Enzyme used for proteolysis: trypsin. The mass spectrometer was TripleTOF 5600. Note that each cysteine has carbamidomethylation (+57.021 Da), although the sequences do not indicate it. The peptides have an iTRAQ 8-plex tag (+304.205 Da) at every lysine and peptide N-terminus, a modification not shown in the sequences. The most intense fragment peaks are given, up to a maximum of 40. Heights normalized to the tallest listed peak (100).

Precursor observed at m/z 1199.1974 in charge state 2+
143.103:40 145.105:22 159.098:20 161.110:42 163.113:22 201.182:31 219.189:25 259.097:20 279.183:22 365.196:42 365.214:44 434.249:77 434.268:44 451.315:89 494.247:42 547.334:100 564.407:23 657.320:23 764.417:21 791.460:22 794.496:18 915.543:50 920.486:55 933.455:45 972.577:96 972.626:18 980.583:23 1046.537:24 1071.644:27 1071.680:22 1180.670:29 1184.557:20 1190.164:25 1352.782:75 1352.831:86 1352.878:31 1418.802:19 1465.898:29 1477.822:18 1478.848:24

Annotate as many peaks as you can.
- b1, 434.249
- y1, 451.315
- b2, 547.334
- y2, 564.407
- b4, 791.460
- y4, 794.496
- b5, 920.486
- y5, 980.583
- y7, 1180.670
- prec-H2O(2+), 1190.164
- y10, 1477.822

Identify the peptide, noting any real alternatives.
ELPFEPTVTVWETLK 99%